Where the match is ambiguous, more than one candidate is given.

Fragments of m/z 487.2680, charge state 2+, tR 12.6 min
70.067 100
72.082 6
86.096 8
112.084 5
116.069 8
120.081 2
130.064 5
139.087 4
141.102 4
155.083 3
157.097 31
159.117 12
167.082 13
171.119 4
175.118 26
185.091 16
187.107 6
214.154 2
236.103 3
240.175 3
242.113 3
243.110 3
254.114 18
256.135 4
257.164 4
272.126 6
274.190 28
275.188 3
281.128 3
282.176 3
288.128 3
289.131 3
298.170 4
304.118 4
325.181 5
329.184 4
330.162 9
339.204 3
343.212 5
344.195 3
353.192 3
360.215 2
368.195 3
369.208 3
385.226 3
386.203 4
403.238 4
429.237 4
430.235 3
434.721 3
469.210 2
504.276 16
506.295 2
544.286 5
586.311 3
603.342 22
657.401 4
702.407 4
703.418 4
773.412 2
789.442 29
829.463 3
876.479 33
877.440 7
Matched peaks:
175.118: y(1)
274.190: y(2)
403.238: y(3)
504.276: y(4)
603.342: y(5)
702.407: y(6)
789.442: y(7)
876.479: y(8)
185.091: b(2)
272.126: b(3)
257.164: y(2)-NH3
385.226: y(3)-H2O
386.203: y(3)-NH3
586.311: y(5)-NH3
430.235: y(8)-NH3++
167.082: b(2)-H2O
254.114: b(3)-H2O
157.097: a(2)
187.107: int. SV
330.162: int. VTE
429.237: int. VVTE
70.067: P immonium
72.082: V immonium
112.084: R-NH3 immonium
Rank 1: PSSVVTEVR [99%]
Formula: C41H72N12O15
Calculated monoisotopic mass: 972.5240 Da
Error: -2.6 ppm
Backbone bonds with an ion: 8 of 8
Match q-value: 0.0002

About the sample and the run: Origin (species): Apis mellifera. The study catalogues the proteins of honeybee sperm. Sperm was separated from seminal fluid of pooled ejaculates from sexually mature males and analysed by 2D PAGE with LC-MS of spots and by gel-free MudPIT. Experimental condition: material: sperm; time: adult male, 2-3 weeks after emergence; method: MudPIT, strong cation exchange then C18, Agilent QTOF. Enzyme: trypsin.